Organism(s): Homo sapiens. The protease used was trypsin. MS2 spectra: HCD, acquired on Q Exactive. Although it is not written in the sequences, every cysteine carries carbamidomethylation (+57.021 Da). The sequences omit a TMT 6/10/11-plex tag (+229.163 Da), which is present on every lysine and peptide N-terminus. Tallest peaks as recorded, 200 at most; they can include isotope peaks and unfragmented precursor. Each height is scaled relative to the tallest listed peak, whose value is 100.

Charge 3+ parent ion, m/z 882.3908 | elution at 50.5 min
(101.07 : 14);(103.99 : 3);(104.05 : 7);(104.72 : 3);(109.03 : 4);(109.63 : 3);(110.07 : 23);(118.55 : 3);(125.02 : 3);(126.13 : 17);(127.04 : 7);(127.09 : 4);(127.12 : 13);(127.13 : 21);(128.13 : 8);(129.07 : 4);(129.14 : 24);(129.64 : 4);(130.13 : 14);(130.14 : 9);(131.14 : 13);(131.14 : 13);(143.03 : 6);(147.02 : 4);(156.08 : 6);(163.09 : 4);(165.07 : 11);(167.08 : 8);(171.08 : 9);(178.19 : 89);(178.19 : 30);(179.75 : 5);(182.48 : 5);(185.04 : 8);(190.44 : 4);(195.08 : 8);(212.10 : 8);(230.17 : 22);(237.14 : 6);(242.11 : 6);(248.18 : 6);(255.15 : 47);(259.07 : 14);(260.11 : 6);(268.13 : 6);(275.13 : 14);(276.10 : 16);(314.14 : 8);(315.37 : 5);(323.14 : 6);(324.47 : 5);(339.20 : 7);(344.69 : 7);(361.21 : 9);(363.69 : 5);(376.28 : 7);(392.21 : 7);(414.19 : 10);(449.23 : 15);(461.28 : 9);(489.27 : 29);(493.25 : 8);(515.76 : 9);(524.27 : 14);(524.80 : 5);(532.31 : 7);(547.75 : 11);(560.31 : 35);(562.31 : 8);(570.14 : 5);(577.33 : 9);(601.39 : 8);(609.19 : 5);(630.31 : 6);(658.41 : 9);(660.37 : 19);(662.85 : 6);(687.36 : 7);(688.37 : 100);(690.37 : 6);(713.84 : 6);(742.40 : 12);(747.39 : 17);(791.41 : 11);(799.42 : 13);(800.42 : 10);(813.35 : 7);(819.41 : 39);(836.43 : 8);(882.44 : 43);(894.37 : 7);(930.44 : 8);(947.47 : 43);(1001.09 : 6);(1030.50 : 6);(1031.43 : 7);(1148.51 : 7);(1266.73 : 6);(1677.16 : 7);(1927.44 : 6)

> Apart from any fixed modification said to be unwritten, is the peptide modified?
Yes. The peptide carries the following: oxidation on M7 and oxidation on M9.

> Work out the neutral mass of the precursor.
2644.151 Da, i.e. (m/z − 1.00728) × 3.

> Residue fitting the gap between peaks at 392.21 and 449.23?
With a residue mass of 57.02, glycine (G) matches the gap of 57.02.

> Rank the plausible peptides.
MQAQMQM[Oxidation]QM[Oxidation]QGGDGDGGALGHHV
P(correct): 99%
Other possibilities: none close

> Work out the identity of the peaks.
101.07 imm. Q, 104.05 imm. M, 110.07 imm. H, 126.13 reporter, 127.12 reporter, 127.13 reporter, 128.13 reporter, 129.07 internal GA, 129.14 reporter, 130.13 reporter, 130.14 reporter, 131.14 reporter, 131.14 reporter, 230.17 tag ion, 237.14 y2-H2O, 255.15 y2, 260.11 internal QM, 275.13 internal HH, 276.10 internal QM[Oxidation], 361.21 b1, 392.21 y3, 449.23 y4, 461.28 a2, 489.27 b2, 532.31 a3, 560.31 b3, 562.31 y5, 660.37 a4, 688.37 b4, 690.37 y7, 747.39 y8, 791.41 a5, 819.41 b5, 930.44 b6-NH3, 947.47 b6, 1030.50 b7-CH4SO, 1148.51 y13

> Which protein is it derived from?
Septin-2 (SEPTIN2, Q15019), residues 339 to 361.

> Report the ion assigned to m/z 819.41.
The signal at m/z 819.41 is annotated b5: the first 5 residues (MQAQM), charge 1+.

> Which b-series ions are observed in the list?
b1, b2, b3, b4, b5 and b6.